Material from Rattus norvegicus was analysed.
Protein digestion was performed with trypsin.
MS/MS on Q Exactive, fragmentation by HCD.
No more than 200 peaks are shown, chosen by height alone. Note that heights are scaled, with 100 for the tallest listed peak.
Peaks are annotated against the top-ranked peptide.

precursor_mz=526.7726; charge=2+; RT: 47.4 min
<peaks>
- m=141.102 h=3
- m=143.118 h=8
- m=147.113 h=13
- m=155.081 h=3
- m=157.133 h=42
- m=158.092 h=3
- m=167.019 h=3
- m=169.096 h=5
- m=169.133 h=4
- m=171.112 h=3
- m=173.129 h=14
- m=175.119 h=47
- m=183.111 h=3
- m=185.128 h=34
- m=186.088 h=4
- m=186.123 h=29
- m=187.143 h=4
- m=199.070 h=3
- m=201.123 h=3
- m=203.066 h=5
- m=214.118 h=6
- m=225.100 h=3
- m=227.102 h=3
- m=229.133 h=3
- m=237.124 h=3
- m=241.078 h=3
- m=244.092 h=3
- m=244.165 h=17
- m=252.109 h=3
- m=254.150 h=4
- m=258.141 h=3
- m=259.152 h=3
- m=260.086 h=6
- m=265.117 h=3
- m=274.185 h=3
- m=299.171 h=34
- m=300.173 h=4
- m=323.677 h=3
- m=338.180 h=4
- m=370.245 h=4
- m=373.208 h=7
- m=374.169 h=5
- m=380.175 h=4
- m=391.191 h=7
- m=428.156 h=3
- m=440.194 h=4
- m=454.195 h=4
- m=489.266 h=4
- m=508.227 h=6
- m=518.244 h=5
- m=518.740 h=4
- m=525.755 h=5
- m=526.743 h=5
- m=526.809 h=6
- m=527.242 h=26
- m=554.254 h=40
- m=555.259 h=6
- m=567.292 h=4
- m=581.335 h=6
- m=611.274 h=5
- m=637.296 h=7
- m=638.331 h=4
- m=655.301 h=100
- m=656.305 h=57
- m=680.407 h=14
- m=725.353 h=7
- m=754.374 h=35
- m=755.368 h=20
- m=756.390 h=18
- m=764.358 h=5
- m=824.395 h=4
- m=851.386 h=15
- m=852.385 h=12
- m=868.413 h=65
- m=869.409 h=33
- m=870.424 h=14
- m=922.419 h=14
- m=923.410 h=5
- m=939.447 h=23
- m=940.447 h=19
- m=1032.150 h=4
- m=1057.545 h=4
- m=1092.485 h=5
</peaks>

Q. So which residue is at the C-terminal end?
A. Arginine, R.

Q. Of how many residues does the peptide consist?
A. 9 residues long.

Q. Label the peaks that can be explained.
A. 175.119 (y_1) | 391.191 (y_3) | 554.254 (y_4) | 655.301 (y_5) | 754.374 (y_6) | 868.413 (y_7) | 939.447 (y_8) | 185.128 (b_2) | 299.171 (b_3) | 158.092 (y_1-NH3) | 374.169 (y_3-NH3) | 637.296 (y_5-H2O) | 851.386 (y_7-NH3) | 922.419 (y_8-NH3) | 157.133 (a_2) | 173.129 (internal VT-CO) | 183.111 (internal VT-H2O) | 186.088 (internal AN) | 186.123 (internal NV-CO) | 201.123 (internal VT) | 214.118 (internal NV) | 237.124 (internal TY-CO) | 265.117 (internal TY) | 300.173 (b_3 isotope) | 555.259 (y_4 isotope) | 656.305 (y_5 isotope) | 852.385 (y_7-NH3 isotope) | 940.447 (y_8 isotope)

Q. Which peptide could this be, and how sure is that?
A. LANVTYTDR (almost certain, 99%)